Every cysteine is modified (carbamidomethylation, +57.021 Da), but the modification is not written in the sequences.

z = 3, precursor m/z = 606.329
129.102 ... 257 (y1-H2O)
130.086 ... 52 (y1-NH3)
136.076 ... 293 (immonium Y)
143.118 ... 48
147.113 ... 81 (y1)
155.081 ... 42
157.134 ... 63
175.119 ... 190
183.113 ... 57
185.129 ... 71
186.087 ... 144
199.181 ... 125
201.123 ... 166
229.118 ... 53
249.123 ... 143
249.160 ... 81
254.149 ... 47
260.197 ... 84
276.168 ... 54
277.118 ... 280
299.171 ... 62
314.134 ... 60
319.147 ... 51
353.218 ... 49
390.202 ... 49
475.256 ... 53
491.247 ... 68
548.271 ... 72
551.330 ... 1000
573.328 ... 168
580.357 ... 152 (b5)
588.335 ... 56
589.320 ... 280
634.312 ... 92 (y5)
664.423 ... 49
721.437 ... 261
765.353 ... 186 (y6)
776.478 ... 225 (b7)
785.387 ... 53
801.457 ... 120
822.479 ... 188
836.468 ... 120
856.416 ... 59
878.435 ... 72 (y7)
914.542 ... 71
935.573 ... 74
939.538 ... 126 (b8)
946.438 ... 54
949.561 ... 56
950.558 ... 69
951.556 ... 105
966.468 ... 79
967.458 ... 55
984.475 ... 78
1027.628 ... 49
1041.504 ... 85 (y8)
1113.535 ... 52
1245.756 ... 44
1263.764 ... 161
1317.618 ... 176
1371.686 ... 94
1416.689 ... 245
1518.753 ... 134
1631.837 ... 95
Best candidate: [Carbamyl]-VARPLPVYIMTDRDK
Estimated confidence: speculative, 25%
Other candidates: none close
Measured neutral mass: 1815.965 Da

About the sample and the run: Sample organism: Nematostella vectensis. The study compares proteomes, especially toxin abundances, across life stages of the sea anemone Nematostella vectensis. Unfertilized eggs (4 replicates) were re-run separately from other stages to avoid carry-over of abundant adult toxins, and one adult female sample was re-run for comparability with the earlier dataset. Protein digestion was performed with trypsin. MS instrument: Q Exactive. Fragments with a clear isotope pattern were recalculated as singly charged ions.